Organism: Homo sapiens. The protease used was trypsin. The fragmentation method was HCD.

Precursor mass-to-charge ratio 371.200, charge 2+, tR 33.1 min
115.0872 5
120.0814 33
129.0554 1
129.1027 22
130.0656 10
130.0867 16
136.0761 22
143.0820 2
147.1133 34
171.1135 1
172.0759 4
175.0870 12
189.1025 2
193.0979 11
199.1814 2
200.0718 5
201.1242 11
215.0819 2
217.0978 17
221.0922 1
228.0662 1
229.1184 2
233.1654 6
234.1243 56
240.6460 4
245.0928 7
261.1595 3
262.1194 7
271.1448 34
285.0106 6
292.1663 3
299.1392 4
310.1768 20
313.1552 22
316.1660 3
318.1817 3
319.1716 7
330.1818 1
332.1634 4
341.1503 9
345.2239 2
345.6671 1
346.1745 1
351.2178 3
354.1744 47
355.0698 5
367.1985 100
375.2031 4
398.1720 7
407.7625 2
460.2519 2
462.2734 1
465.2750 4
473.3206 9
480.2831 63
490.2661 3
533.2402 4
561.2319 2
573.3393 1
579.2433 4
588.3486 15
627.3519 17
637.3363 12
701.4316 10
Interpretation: NFLGYK
Posterior probability: 0.50
Alternatives: NFIGYK, 0.50
Mass alone cannot separate the I and L versions.
Precursor neutral mass: 740.385 Da
Assigned peaks, assuming the first:
120.0814 → imm F
129.1027 → y(1)-18
130.0867 → y(1)-17
136.0761 → imm Y
147.1133 → y(1)
171.1135 → int. LG
193.0979 → int. GY-28
221.0922 → int. GY
233.1654 → int. FL-28
234.1243 → a(2)
240.6460 → y(4)^2+
245.0928 → b(2)-17
261.1595 → int. FL
262.1194 → b(2)
292.1663 → y(2)-18
310.1768 → y(2)
318.1817 → int. FLG
367.1985 → y(3)
375.2031 → b(3)
462.2734 → y(4)-18
480.2831 → y(4)
627.3519 → y(5)